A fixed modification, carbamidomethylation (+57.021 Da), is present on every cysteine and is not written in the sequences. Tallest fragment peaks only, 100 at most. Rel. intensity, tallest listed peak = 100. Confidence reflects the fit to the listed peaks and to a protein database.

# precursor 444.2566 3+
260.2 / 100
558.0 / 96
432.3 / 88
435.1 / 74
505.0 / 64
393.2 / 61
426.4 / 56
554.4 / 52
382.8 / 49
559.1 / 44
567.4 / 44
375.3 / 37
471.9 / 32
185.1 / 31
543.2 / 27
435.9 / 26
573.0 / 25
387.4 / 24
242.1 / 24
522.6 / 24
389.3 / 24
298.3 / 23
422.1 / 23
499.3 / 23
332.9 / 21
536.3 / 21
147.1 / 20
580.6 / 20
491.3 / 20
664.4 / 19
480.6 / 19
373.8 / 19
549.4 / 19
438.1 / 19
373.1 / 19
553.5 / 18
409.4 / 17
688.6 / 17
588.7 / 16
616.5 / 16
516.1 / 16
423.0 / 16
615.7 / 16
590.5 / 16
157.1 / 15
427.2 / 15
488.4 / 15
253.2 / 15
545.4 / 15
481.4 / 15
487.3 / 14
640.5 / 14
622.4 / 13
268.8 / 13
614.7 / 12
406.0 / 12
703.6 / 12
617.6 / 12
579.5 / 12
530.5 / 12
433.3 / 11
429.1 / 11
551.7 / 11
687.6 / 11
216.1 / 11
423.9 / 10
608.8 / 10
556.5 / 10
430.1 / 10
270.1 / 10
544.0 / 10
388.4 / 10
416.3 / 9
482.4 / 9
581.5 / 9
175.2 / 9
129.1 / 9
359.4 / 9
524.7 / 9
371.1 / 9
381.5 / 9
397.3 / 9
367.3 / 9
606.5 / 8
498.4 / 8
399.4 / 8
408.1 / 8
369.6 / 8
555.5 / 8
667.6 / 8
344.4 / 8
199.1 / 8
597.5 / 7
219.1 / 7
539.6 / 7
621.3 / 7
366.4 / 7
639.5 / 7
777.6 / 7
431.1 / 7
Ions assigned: 332.9 = b6^2+, 382.8 = y7^2+, 389.3 = b7^2+, 426.4 = y4, 427.2 = y4 13C, 505.0 = y9^2+, 554.4 = y5, 555.5 = y5 13C, 567.4 = b5, 664.4 = b6, 667.6 = y6, 777.6 = b7
Top candidate: K(+8.01)SVDEPLQTGIK(+8.01) (prob. 99%)
Matched intensity: 18%
Cleavages seen: 5 of 11
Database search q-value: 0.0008
Taxon: Staphylococcus aureus

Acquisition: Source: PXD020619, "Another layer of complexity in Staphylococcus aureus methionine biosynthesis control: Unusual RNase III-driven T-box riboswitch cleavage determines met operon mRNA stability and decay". The sample derives from Staphylococcus aureus subsp. aureus str. Newman. The digesting enzyme was trypsin. Fragmentation technique: CID. Fragment tolerance: 0.5 m/z.